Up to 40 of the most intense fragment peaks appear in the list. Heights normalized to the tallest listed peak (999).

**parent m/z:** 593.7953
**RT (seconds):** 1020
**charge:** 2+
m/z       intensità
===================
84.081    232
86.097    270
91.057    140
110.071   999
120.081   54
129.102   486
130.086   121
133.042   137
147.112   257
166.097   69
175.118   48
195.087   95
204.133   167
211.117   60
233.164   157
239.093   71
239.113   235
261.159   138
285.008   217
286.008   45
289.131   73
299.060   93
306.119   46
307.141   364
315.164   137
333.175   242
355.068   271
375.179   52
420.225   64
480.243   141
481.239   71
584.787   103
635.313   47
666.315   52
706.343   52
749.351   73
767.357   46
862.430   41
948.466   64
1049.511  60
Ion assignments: 84.081 (immonium K-NH3); 86.097 (immonium L/I); 110.071 (immonium H); 129.102 (y1-H2O+); 130.086 (y1-NH3+); 133.042 (immonium C(cam)); 147.112 (y1+); 211.117 (a2+); 239.113 (b2+); 289.131 (y2-H2O+); 307.141 (y2+); 375.179 (b7-H2O++); 420.225 (y3+); 481.239 (b4+); 584.787 (precursor-H2O++); 635.313 (y5+); 666.315 (b6+); 706.343 (y6+); 749.351 (b7-H2O+); 767.357 (b7+); 862.430 (b8-H2O+); 948.466 (y8+); 1049.511 (y9+)
Top candidate: HTEIANTLC[+57.0215]K, high
Modifications: carbamidomethylation on C9; Chemical formula: C49H83N15O17S; Calculated mass: 1185.5812 Da; Bonds covered: 8 of 9; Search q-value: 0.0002; Protein match: YcfA family protein (NITMOv2_2258, A0A0K2GCT3); Precursor neutral mass: 1185.576 Da

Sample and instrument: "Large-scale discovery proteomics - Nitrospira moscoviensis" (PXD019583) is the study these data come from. Derived from Nitrospira moscoviensis. Experimental condition: run type: fraction series; strain: M-1; genome: NZ_CP011801.1; material: cells; medium: NOB mineral salts medium with nitrite; setting: membrane bioreactor, steady state; extract: soluble protein fraction, high pH reversed-phase fractionated; fraction: high pH fraction 3. The digesting enzyme was trypsin. Measurements were performed with Q Exactive as the instrument.